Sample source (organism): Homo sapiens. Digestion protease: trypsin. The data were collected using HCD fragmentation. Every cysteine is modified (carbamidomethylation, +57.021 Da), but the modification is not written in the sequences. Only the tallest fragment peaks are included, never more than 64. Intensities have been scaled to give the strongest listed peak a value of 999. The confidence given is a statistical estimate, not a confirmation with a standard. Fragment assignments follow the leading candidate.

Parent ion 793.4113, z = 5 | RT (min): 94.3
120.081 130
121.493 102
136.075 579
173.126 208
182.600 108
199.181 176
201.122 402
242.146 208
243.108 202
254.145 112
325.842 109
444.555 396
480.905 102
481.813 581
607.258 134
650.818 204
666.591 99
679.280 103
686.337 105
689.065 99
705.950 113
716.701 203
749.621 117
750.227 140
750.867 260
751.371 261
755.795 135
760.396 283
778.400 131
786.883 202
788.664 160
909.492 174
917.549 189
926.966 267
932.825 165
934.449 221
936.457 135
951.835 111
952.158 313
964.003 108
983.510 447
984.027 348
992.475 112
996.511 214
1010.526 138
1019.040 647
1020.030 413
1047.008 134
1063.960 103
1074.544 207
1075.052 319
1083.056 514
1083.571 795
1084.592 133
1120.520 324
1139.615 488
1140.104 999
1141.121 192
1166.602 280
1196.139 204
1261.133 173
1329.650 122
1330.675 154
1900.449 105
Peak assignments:
y19²⁺	1019.04
Y immonium	136.08
y20²⁺	1083.06
y21²⁺	1139.62
y18²⁺	983.51
b2	201.12
y10	1120.52
y20-NH3²⁺ 13C	1075.05
y27³⁺	952.16
y6	760.40
b12	1166.60
y17²⁺	926.97
b15²⁺	751.37
y8	934.45
b10	996.51
a2	173.13
internal QL	242.15
y20-NH3²⁺	1074.54
y22²⁺	1196.14
b16²⁺	786.88
b23²⁺	1141.12
b9	909.49
b30³⁺	1010.53
F immonium	120.08
b3-H2O	254.15
b19²⁺	964.00
b37-NH3²⁺	1900.45
Best match: LSAQLTHASSLGYN(deam)GAILQALAVHLALQGESSSEHFLK (90%)
Elemental formula: C176H280N48O56 | Monoisotopic mass: 3962.0538 Da | Mass error: -8.5 ppm | Matched intensity: 49% | From protein: ADP-ribosylhydrolase ARH3 (ADPRS, Q9NX46) | Protein's organism: Homo sapiens | Measured neutral mass: 3962.020 Da | Stretches of unproven order: L1-S2, A3-S9, Y13-G15, A22-V23, H24-Q28, G29-E30, S33-K38